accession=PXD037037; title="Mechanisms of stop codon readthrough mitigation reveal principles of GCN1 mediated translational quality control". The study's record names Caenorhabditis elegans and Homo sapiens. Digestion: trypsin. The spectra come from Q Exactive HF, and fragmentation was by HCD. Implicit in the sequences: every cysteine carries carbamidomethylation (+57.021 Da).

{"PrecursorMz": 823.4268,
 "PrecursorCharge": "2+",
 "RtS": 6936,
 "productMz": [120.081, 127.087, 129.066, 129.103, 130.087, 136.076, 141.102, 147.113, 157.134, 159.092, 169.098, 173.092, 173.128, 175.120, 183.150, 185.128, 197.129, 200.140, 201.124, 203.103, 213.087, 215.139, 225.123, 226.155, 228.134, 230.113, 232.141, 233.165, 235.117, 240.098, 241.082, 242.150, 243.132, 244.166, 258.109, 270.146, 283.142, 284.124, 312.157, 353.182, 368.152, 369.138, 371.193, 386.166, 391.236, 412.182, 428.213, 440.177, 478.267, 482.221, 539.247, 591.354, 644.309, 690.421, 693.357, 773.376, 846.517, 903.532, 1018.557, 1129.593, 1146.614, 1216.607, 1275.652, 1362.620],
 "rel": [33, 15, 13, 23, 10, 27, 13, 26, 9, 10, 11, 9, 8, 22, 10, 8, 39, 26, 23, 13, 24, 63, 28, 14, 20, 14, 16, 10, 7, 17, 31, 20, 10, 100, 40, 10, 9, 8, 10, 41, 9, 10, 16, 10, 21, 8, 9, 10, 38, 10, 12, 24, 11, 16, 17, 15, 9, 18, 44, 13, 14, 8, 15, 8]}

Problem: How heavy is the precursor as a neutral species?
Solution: With 1.00728 as the proton mass, (m/z − 1.00728) × 2 = 1644.839 Da.

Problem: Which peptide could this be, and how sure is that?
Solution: EIQEQN(+0.98)GGVVISFPK (confidence 0.99)

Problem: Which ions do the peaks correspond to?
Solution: 120.081 imm F, 129.103 y1-H2O, 130.087 y1-NH3, 147.113 y1, 173.128 int IS-CO, 201.124 int IS, 215.139 a2, 225.123 b2-H2O, 226.155 y2-H2O, 230.113 int QE-CO, 240.098 int QE-H2O, 242.150 int IQ, 243.132 b2, 244.166 y2, 258.109 int QE, 353.182 b3-H2O, 371.193 b3, 386.166 int QEQ, 391.236 y3, 478.267 y4, 482.221 b4-H2O, 591.354 y5, 690.421 y6, 693.357 y13-H2O++, 846.517 y8, 903.532 y9, 1018.557 y10, 1129.593 y11-NH3, 1146.614 y11, 1275.652 y12

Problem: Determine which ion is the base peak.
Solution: The peak at m/z 244.166 comes from y2, that is, the last 2 residues (PK), charge 1+.

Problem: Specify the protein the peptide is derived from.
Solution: K Homology domain-containing protein (vgln-1, Q17832, Caenorhabditis elegans), residues 808 to 822.

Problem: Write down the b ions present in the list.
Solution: b2 and b3.